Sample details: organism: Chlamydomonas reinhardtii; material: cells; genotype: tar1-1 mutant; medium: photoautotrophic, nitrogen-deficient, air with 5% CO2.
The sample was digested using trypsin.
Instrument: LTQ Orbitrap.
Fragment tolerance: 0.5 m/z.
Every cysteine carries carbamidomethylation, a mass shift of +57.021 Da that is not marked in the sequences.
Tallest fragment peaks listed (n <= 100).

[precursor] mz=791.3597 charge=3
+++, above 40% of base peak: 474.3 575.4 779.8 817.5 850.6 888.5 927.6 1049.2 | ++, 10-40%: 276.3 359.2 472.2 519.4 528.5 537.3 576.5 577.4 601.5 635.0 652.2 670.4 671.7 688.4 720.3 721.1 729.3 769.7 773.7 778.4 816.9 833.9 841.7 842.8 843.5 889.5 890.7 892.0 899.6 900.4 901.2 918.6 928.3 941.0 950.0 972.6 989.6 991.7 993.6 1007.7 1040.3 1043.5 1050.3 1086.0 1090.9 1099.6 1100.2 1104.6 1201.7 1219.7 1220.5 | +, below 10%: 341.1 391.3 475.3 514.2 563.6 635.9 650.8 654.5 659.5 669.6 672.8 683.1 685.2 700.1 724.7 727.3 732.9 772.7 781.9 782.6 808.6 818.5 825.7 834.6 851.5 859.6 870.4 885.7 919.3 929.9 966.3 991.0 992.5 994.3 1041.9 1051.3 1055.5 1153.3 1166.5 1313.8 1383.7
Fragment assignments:
- b2, 276.3
- y3, 359.2
- b3, 391.3
- y4, 474.3
- y4 M+1, 475.3
- b4, 519.4
- b9-98(2+), 528.5
- y5, 575.4
- y5 M+1, 576.5
- b10(2+), 635.0
- y6-18, 670.4
- y6, 688.4
- b13-98(2+), 729.3
- b13(2+), 778.4
- y7, 817.5
- y7 M+1, 818.5
- b14-18(2+), 833.9
- b14(2+), 842.8
- b15-98(2+), 850.6
- y8, 888.5
- y8 M+1, 889.5
- b15(2+), 899.6
- b16-98(2+), 901.2
- y16(2+), 927.6
- b16-18(2+), 941.0
- b16(2+), 950.0
- y9-17, 972.6
- y9, 989.6
- y17(2+), 991.7
- b18-98(2+), 994.3
- b17(2+), 1007.7
- y18(2+), 1049.2
- b9-98, 1055.5
- b19(2+), 1099.6
- y10, 1104.6
- y11, 1219.7
- y11 M+1, 1220.5
- b11, 1383.7
Suggested sequence: FQDKPQDT(ph)IDDTAELTDALR, 98%
Mods: phosphorylation on T8; Formula: C97H155N26O41P; Monoisotopic mass: 2371.0581 Da; Precursor error: -0.3 ppm; Backbone bonds with an ion: 13 of 19; Observed mass: 2371.057 Da